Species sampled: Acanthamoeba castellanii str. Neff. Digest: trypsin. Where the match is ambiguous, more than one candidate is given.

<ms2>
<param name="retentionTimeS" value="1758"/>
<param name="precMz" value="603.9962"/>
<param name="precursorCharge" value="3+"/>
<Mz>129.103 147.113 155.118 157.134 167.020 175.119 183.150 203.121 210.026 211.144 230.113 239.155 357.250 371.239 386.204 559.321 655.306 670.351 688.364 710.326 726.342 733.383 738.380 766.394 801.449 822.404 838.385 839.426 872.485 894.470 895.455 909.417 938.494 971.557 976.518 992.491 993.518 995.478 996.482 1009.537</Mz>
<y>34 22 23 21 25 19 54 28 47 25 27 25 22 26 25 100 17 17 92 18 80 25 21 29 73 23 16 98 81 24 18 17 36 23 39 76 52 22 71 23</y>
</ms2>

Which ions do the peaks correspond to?
- y(1)-H2O, 129.103
- y(1), 147.113
- b(2), 230.113
- y(3)-NH3, 386.204
- y(5), 559.321
- b(6), 655.306
- y(6)-H2O, 670.351
- y(6), 688.364
- b(7), 726.342
- y(7), 801.449
- b(8)-NH3, 822.404
- b(8), 839.426
- y(8), 872.485
- b(9), 938.494
- y(9), 971.557
- b(10), 1009.537

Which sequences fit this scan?
TQNPDVALVAIEGVQQK (99%)

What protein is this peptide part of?
Ribosomal protein L35Ae, putative (ACA1_038130, L8GLP8), residues 23 to 39.